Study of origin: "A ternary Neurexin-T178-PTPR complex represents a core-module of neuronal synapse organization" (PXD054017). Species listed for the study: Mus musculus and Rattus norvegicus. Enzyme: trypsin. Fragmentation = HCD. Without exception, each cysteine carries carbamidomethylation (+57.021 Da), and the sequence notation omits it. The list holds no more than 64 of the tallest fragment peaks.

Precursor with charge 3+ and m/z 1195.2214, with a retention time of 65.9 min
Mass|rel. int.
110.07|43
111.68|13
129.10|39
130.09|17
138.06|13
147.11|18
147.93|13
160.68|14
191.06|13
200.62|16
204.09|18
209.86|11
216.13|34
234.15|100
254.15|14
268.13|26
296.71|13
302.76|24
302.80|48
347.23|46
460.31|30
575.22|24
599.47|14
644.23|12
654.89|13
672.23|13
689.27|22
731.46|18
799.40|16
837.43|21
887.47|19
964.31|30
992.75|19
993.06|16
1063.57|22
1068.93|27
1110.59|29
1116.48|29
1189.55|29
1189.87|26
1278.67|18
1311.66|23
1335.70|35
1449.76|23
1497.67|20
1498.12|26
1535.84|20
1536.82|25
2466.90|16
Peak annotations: y1 +K = 147.11, y2 +S = 234.15, y3 +I = 347.23, y4 +L = 460.31, y7 +GTL = 731.46, y11 = 1063.57, y14 +GGT = 1278.67, y15 +G = 1335.70, y17 +SL = 1535.84, y19²⁺ +TH = 887.47, b4 = 575.22, b5 +N = 689.27, b7 +CD = 964.31, y1-NH3 = 130.09, y2-H2O = 216.13, b2-H2O = 268.13, b5-NH3 = 672.23, b18-NH3²⁺ = 1116.48, a1 = 129.10, precursor-NH3³⁺ = 1189.55, immonium H = 110.07
Rank 1: [Formyl]-KECENCDCLQGFQLTHSLGGGTGSGMGTLLISK
Confidence: 25%
Lower-ranked matches: K[Formyl]ECENCDCLQGFQLTHSLGGGTGSGMGTLLISK, probability 10%
Measured neutral mass: 3582.642 Da